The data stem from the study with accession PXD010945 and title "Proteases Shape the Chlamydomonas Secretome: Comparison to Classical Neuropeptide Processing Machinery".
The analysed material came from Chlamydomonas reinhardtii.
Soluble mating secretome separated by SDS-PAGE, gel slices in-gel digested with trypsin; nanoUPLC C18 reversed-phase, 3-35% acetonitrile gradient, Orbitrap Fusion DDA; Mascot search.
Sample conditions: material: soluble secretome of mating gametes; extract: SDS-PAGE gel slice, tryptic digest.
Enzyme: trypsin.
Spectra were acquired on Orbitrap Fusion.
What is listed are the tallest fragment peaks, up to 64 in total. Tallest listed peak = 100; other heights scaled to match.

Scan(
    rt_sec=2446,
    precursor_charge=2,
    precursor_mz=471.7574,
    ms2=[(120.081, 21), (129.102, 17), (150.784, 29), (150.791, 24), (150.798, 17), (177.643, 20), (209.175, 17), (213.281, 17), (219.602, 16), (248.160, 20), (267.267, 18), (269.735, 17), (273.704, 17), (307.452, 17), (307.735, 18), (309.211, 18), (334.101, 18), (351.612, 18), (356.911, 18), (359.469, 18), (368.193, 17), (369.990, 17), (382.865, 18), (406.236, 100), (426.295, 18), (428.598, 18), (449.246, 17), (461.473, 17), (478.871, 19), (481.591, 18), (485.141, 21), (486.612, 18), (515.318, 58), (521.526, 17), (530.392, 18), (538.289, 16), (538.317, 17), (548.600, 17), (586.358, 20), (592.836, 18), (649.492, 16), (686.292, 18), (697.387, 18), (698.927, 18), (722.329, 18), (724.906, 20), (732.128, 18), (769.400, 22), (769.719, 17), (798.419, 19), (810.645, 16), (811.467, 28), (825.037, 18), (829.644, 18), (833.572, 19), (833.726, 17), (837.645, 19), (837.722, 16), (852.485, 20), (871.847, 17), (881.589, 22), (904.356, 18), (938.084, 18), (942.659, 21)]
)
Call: MPQAPAVTK
Confidence: high
PTMs: none
Molecular formula: C41H71N11O12S
Cleavages seen: 4 of 8
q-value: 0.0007
Neutral mass: 941.500 Da
Residues the ladder does not order: P2-Q3, P5-V7, T8-K9
Matched peaks:
y_2 248.160
y_5 515.318
y_6 586.358
y_8 811.467
y_8²⁺ 406.236
y_1-H2O 129.102
y_7-NH3 697.387